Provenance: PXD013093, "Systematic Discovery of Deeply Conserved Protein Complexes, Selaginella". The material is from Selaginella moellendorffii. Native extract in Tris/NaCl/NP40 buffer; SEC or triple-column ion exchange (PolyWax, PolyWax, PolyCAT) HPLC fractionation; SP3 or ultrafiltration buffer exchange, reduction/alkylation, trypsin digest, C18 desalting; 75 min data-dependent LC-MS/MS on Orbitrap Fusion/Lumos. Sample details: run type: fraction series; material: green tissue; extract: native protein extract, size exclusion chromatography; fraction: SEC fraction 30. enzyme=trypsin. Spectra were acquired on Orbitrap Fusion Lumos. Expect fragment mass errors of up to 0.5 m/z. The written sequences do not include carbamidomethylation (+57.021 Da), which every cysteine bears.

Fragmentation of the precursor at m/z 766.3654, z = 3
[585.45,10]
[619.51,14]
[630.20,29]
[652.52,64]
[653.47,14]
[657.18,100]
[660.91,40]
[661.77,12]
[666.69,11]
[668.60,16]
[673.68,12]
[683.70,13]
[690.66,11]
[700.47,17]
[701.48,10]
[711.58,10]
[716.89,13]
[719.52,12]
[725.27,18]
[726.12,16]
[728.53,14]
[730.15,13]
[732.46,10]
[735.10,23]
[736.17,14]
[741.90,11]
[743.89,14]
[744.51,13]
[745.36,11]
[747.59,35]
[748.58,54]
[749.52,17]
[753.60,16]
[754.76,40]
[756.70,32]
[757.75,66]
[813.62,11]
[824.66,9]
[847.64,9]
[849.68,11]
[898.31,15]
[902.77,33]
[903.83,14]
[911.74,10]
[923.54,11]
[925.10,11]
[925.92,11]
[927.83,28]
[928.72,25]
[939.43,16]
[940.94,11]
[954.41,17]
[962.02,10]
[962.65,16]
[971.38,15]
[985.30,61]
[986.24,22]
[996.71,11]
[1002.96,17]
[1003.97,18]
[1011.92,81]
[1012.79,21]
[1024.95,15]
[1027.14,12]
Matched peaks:
mz,ion
732.46,y6
902.77,y14²⁺
1011.92,b16²⁺
Rank 1: DIQHLLEYWHDDILDDTR
Est. probability: 98%
Formula: C102H149N27O34
Calculated mass: 2296.0760 Da
Intensity explained: 9%
Cleavages seen: 3 of 17
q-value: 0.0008